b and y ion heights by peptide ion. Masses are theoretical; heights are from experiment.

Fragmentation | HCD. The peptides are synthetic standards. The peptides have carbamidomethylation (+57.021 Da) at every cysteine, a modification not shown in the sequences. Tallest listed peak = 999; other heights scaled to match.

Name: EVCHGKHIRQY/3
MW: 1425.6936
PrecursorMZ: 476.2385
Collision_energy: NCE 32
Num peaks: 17
182.081 45 y1
229.118 45 b2
310.140 45 y2
358.696 515 y5(2+)
422.743 15 y6(2+)
451.254 303 y7(2+)
466.241 379 y3
519.783 848 y8(2+)
559.288 91 b9(2+)
579.325 772 y4
599.799 999 y9(2+)
623.317 136 b10(2+)
649.333 182 y10(2+)
711.324 30 b6
716.384 545 y5
844.479 121 y6
901.500 439 y7

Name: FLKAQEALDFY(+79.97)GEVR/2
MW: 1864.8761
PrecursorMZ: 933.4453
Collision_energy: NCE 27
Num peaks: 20
175.119 90 y1
261.160 60 b2
274.187 150 y2
389.255 120 b3
460.292 300 b4
588.350 150 b5
703.281 80 y5
717.393 200 b6
788.430 120 b7
803.369 999 y13(2+)
850.349 410 y6
859.911 70 y14(2+)
901.514 170 b8
965.376 480 y7
1016.541 220 b9
1078.460 340 y8
1149.498 410 y9
1278.540 250 y10
1406.639 100 b11
1477.636 360 y12

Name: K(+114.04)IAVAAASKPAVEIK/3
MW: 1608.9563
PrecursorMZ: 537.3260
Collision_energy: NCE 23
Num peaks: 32
147.113 170 y1
260.197 759 y2
328.703 110 y6(2+)
334.708 20 b6(2+)
356.229 360 b2
370.227 40 b7(2+)
389.239 20 y3
392.750 30 y7(2+)
413.743 10 b8(2+)
427.266 100 b3
436.266 70 y8(2+)
471.785 60 y9(2+)
477.790 80 b9(2+)
507.303 50 y10(2+)
526.335 110 b4
542.822 110 y11(2+)
559.345 10 y5
592.356 150 y12(2+)
597.372 70 b5
611.369 20 b12(2+)
627.874 999 y13(2+)
656.398 430 y6
668.409 70 b6
675.891 410 b13(2+)
684.417 110 y14(2+)
732.433 90 b14(2+)
739.446 100 b7
784.493 20 y7
826.478 130 b8
871.525 50 y8
942.562 20 y9
954.573 20 b9

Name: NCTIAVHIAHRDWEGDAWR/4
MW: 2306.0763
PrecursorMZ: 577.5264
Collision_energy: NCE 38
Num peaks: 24
175.119 400 y1
275.081 150 b2
361.198 70 y2
432.235 480 y3
443.202 30 y10(3+)
504.576 50 y12(3+)
550.262 619 y13(3+)
559.282 40 b10(2+)
583.285 130 y14(3+)
595.771 40 y9(2+)
604.284 170 y5
606.964 220 y15(3+)
644.659 110 y16(3+)
664.300 280 y10(2+)
678.342 70 y17(3+)
694.846 30 b12(2+)
699.819 999 y11(2+)
756.361 939 y12(2+)
824.890 589 y13(2+)
874.424 240 y14(2+)
909.943 410 y15(2+)
919.406 150 y7
966.485 40 y16(2+)
1034.433 40 y8

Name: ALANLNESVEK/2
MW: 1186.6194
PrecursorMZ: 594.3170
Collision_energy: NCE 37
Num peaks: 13
147.113 150 y1
185.128 999 b2
256.166 130 b3
276.155 220 y2
370.208 60 b4
375.224 150 y3
462.256 420 y4
483.293 30 b5
591.298 210 y5
705.341 470 y6
818.425 280 y7
932.468 250 y8
1003.505 420 y9

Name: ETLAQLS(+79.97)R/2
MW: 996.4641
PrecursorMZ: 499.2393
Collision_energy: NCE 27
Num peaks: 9
175.119 410 y1
231.098 340 b2
327.652 140 y5(2+)
342.117 230 y2
344.182 150 b3
455.201 190 y3
583.260 220 y4
654.297 999 y5
767.381 440 y6

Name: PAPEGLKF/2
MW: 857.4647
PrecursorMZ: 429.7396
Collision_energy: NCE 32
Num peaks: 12
166.086 500 y1
169.097 849 b2
294.181 559 y2
345.695 599 y6(2+)
395.193 30 b4
407.265 60 y3
452.214 110 b5
464.287 310 y4
565.298 90 b6
593.329 250 y5
690.382 999 y6
761.419 310 y7

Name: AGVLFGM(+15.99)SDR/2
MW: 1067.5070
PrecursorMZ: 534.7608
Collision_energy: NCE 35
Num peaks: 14
129.066 40 b2
175.119 202 y1
228.134 827 b3
290.146 30 y2
341.218 91 b4
364.655 91 y6(2+)
377.178 71 y3
421.197 61 y7(2+)
524.213 61 y4
581.235 818 y5
728.303 999 y6
841.387 363 y7
940.456 10 y8
997.477 10 y9

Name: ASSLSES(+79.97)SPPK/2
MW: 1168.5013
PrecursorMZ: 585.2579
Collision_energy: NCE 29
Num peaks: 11
147.113 210 y1
159.076 130 b2
244.166 80 y2
246.108 70 b3
341.218 410 y3
359.193 40 b4
595.249 110 y5
724.291 90 y6
811.323 999 y7
924.407 200 y8
1011.439 210 y9